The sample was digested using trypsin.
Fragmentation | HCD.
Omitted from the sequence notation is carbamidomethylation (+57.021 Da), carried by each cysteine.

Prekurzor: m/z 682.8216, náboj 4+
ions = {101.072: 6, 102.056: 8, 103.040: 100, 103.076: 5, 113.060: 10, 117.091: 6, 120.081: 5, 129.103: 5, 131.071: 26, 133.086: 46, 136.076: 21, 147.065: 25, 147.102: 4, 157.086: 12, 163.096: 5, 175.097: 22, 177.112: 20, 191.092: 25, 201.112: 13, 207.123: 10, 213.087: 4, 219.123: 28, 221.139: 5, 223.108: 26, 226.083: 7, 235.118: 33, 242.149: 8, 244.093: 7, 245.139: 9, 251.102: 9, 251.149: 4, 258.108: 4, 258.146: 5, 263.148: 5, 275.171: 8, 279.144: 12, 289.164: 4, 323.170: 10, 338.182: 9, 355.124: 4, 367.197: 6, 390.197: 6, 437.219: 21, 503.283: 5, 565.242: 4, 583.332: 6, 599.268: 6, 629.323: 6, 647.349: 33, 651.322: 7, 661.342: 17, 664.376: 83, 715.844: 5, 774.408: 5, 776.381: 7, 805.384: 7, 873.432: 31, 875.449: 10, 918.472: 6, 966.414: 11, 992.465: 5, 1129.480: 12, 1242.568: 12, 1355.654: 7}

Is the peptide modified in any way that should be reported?
Nope.

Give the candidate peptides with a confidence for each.
  SYIDRDSEYLLQENEPDGTLDQK: 99%

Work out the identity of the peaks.
101.07 imm Q
102.06 imm E
129.10 y1-18
136.08 imm Y
223.11 a2
251.10 b2
258.15 y2-17
275.17 y2
390.20 y3
437.22 y8^2
503.28 y4
565.24 b9^2
599.27 int. PDGTLD
776.38 y7
873.43 y8
966.41 b8
1129.48 b9
1242.57 b10
1355.65 b11

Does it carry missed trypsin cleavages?
The enzyme failed to cut after R5, giving a count of 1.